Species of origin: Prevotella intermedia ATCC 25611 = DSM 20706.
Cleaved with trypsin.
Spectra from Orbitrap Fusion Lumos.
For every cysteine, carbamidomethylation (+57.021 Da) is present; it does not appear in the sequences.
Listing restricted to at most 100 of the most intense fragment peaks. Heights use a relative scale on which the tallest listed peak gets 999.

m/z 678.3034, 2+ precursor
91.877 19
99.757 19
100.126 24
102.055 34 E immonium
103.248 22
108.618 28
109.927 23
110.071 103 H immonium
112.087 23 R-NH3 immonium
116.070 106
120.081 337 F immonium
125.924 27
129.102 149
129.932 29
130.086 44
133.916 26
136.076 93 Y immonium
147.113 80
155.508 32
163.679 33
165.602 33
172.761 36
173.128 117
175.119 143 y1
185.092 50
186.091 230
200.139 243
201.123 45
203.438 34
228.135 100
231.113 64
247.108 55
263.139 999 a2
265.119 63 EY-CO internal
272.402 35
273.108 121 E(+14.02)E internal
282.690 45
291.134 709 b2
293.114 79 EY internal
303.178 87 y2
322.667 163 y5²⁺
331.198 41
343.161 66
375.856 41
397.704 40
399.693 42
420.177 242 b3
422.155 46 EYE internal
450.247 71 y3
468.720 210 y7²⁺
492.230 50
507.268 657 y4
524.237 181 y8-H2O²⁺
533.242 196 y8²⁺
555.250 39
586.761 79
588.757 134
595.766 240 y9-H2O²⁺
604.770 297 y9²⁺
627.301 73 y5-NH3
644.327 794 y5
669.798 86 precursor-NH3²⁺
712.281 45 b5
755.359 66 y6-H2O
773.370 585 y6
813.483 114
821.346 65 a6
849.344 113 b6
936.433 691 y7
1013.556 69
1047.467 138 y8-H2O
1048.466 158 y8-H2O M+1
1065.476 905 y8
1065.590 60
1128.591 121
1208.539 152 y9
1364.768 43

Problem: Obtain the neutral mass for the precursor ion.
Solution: From (m/z − 1.00728) × 2 we get 1354.592 Da.

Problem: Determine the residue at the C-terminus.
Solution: Arginine (R).

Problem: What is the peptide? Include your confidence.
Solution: FE(+14.02)EYEHGFQR
Estimated confidence: probable, 90%

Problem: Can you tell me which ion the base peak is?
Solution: m/z 263.139: a2, the first 2 residues (FE), charge 1+, minus CO.

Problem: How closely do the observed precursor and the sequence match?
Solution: m/z calculated: 678.3044. Resulting error: -1.5 ppm.

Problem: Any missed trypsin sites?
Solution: Zero.